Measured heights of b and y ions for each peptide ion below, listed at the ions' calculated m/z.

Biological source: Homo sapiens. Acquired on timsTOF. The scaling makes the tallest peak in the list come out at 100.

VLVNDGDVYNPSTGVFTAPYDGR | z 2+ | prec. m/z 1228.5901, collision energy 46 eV
<pre>
m/z 426.271 intensidad 19 (b4)
m/z 541.298 intensidad 80 (b5)
m/z 607.283 intensidad 100 (y5)
m/z 678.321 intensidad 20 (y6)
m/z 779.368 intensidad 34 (y7)
m/z 812.415 intensidad 35 (b8)
m/z 926.437 intensidad 34 (y8)
m/z 975.478 intensidad 21 (b9)
m/z 1025.505 intensidad 13 (y9)
m/z 1082.526 intensidad 49 (y10)
m/z 1089.521 intensidad 54 (b10)
m/z 1186.574 intensidad 44 (b11)
m/z 1367.659 intensidad 24 (y13)
m/z 1374.654 intensidad 22 (b13)
m/z 1481.702 intensidad 35 (y14)
m/z 1530.743 intensidad 29 (b15)
</pre>

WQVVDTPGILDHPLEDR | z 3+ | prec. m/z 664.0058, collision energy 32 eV
<pre>
m/z 290.146 intensidad 14 (y2)
m/z 315.145 intensidad 39 (b2)
m/z 383.696 intensidad 30 (y6^2+)
m/z 414.214 intensidad 20 (b3)
m/z 419.188 intensidad 22 (y3)
m/z 497.751 intensidad 18 (y8^2+)
m/z 513.282 intensidad 13 (b4)
m/z 532.273 intensidad 16 (y4)
m/z 554.293 intensidad 16 (y9^2+)
m/z 582.804 intensidad 20 (y10^2+)
m/z 629.325 intensidad 19 (y5)
m/z 631.330 intensidad 100 (y11^2+)
m/z 681.854 intensidad 24 (y12^2+)
m/z 729.357 intensidad 20 (b6)
m/z 739.368 intensidad 48 (y13^2+)
m/z 766.384 intensidad 8 (y6)
m/z 788.902 intensidad 29 (y14^2+)
m/z 838.436 intensidad 52 (y15^2+)
m/z 881.411 intensidad 13 (y7)
m/z 883.431 intensidad 21 (b8)
m/z 902.465 intensidad 15 (y16^2+)
m/z 994.495 intensidad 11 (y8)
m/z 996.515 intensidad 6 (b9)
m/z 1107.579 intensidad 8 (y9)
m/z 1164.601 intensidad 9 (y10)
m/z 1261.654 intensidad 11 (y11)
m/z 1362.701 intensidad 10 (y12)
m/z 1477.728 intensidad 11 (y13)
</pre>

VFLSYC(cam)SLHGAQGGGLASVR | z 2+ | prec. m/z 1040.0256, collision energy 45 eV
<pre>
m/z 770.354 intensidad 70 (b6)
m/z 844.464 intensidad 100 (y9)
m/z 857.386 intensidad 40 (b7)
m/z 970.470 intensidad 39 (b8)
m/z 972.522 intensidad 64 (y11)
m/z 1109.581 intensidad 91 (y12)
m/z 1222.665 intensidad 46 (y13)
m/z 1235.588 intensidad 48 (b11)
</pre>

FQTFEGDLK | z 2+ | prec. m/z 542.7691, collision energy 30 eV
<pre>
m/z 260.197 intensidad 25 (y2)
m/z 276.134 intensidad 14 (b2)
m/z 375.224 intensidad 19 (y3)
m/z 377.182 intensidad 18 (b3)
m/z 432.245 intensidad 13 (y4)
m/z 561.288 intensidad 16 (y5)
m/z 708.356 intensidad 14 (y6)
m/z 809.404 intensidad 100 (y7)
m/z 937.463 intensidad 18 (y8)
</pre>

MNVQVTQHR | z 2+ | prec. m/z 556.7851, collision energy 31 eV
<pre>
m/z 246.091 intensidad 12 (b2)
m/z 312.178 intensidad 50 (y2)
m/z 345.159 intensidad 43 (b3)
m/z 440.236 intensidad 25 (y3)
m/z 541.284 intensidad 93 (y4)
m/z 640.353 intensidad 100 (y5)
m/z 768.411 intensidad 81 (y6)
m/z 801.392 intensidad 17 (b7)
m/z 867.480 intensidad 40 (y7)
m/z 981.522 intensidad 42 (y8)
</pre>

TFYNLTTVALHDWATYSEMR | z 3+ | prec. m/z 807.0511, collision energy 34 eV
<pre>
m/z 249.123 intensidad 72 (b2)
m/z 306.159 intensidad 46 (y2)
m/z 393.676 intensidad 13 (y6^2+)
m/z 412.187 intensidad 43 (b3)
m/z 435.202 intensidad 28 (y3)
m/z 522.234 intensidad 50 (y4)
m/z 522.234 intensidad 11 (y8^2+)
m/z 526.230 intensidad 46 (b4)
m/z 579.748 intensidad 16 (y9^2+)
m/z 631.332 intensidad 22 (b11^2+)
m/z 639.314 intensidad 47 (b5)
m/z 648.277 intensidad 50 (y10^2+)
m/z 685.297 intensidad 15 (y5)
m/z 704.819 intensidad 20 (y11^2+)
m/z 740.338 intensidad 71 (y12^2+)
m/z 740.361 intensidad 34 (b6)
m/z 781.886 intensidad 46 (b13^2+)
m/z 786.345 intensidad 30 (y6)
m/z 789.872 intensidad 37 (y13^2+)
m/z 840.396 intensidad 52 (y14^2+)
m/z 841.409 intensidad 62 (b7)
m/z 857.382 intensidad 35 (y7)
m/z 890.920 intensidad 100 (y15^2+)
m/z 940.477 intensidad 16 (b8)
m/z 947.462 intensidad 36 (y16^2+)
m/z 949.460 intensidad 11 (b16^2+)
m/z 1004.483 intensidad 44 (y17^2+)
m/z 1011.515 intensidad 16 (b9)
m/z 1043.462 intensidad 25 (y8)
m/z 1086.015 intensidad 72 (y18^2+)
m/z 1124.599 intensidad 46 (b10)
m/z 1158.488 intensidad 19 (y9)
m/z 1159.549 intensidad 31 (y19^2+)
m/z 1295.547 intensidad 18 (y10)
m/z 1376.684 intensidad 13 (b12)
m/z 1408.631 intensidad 22 (y11)
m/z 1479.669 intensidad 17 (y12)
</pre>

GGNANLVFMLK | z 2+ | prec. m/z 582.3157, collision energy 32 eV
<pre>
m/z 527.257 intensidad 89 (b6)
m/z 538.306 intensidad 47 (y4)
m/z 637.374 intensidad 100 (y5)
m/z 750.458 intensidad 48 (y6)
m/z 864.501 intensidad 37 (y7)
m/z 935.538 intensidad 31 (y8)
m/z 1017.519 intensidad 68 (b10)
</pre>

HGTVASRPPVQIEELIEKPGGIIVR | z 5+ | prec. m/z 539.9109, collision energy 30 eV
<pre>
m/z 250.681 intensidad 34 (y4^2+)
m/z 274.187 intensidad 22 (y2)
m/z 296.135 intensidad 49 (b3)
m/z 355.191 intensidad 51 (b7^2+)
m/z 356.229 intensidad 29 (y7^2+)
m/z 387.271 intensidad 25 (y3)
m/z 395.204 intensidad 15 (b4)
m/z 403.717 intensidad 29 (b8^2+)
m/z 420.277 intensidad 37 (y8^2+)
m/z 466.241 intensidad 17 (b5)
m/z 484.798 intensidad 11 (y9^2+)
m/z 501.778 intensidad 100 (b10^2+)
m/z 541.340 intensidad 28 (y10^2+)
m/z 557.377 intensidad 18 (y5)
m/z 565.807 intensidad 69 (b11^2+)
m/z 597.882 intensidad 49 (y11^2+)
m/z 614.398 intensidad 31 (y6)
m/z 622.349 intensidad 17 (b12^2+)
m/z 662.403 intensidad 29 (y12^2+)
m/z 686.870 intensidad 27 (b13^2+)
m/z 711.451 intensidad 47 (y7)
m/z 726.925 intensidad 28 (y13^2+)
m/z 751.392 intensidad 28 (b14^2+)
m/z 783.467 intensidad 22 (y14^2+)
m/z 806.427 intensidad 11 (b8)
m/z 839.546 intensidad 20 (y8)
m/z 864.476 intensidad 28 (b16^2+)
m/z 968.589 intensidad 15 (y9)
m/z 1002.548 intensidad 7 (b10)
m/z 1041.571 intensidad 17 (b19^2+)
m/z 1081.673 intensidad 6 (y10)
m/z 1130.607 intensidad 30 (b11)
</pre>